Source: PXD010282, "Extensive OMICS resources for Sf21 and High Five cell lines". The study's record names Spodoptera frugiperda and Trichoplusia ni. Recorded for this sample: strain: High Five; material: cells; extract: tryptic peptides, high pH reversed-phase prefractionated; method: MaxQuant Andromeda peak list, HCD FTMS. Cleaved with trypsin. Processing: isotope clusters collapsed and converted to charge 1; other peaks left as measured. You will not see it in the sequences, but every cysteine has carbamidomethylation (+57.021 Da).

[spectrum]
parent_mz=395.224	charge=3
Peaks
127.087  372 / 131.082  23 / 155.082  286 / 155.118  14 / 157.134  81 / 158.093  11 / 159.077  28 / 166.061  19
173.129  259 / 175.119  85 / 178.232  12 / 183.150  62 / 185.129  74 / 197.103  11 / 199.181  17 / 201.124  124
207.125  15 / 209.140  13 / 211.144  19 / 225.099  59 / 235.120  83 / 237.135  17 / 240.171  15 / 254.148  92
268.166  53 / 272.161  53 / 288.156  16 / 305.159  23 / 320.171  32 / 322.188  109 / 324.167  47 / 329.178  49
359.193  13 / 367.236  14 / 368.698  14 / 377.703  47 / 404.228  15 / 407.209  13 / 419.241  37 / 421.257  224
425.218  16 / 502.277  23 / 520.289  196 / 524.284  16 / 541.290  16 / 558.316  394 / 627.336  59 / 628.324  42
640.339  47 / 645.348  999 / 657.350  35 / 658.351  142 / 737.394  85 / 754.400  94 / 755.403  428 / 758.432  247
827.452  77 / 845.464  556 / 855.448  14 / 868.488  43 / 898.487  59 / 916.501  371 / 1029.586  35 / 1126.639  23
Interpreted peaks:
  127.087 a2
  131.082 AS-CO internal
  155.082 b2
  157.134 LA-CO internal
  158.093 y1-NH3
  159.077 AS internal
  173.129 SI-CO internal
  175.119 y1
  183.150 PL-CO internal
  185.129 LA internal
  197.103 SH-CO internal
  201.124 SI internal
  209.140 HV-CO internal
  211.144 PL internal
  225.099 SH internal
  237.135 HV internal
  240.171 a3
  254.148 LAS-H2O internal
  268.166 b3
  272.161 LAS internal
  288.156 SIS internal
  305.159 y2-NH3
  322.188 y2
  324.167 SHV internal
  359.193 ASIS internal
  404.228 y3-NH3
  421.257 y3
  425.218 SISH internal
  541.290 y4-NH3
  558.316 y4
  627.336 y5-H2O
  628.324 y5-NH3
  645.348 y5
  758.432 y6
  827.452 y7-H2O
  845.464 y7
  898.487 y8-H2O
  916.501 y8
  1029.586 y9
  1126.639 y10
Candidate: GPLASISHVFR
Confidence: high
Mods: none
Formula: C54H86N16O14
Calculated mass: 1182.6509 Da
Explained intensity: 77%
Cleavages seen: 10 of 10
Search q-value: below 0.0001
Protein: Dolichyl-diphosphooligosaccharide--protein glycosyltransferase subunit 2 (LOC113496346, A0A7E5VSK8)
Protein positions: 510-520
Species: Trichoplusia ni
Neutral mass: 1182.650 Da
Stretches of unproven order: none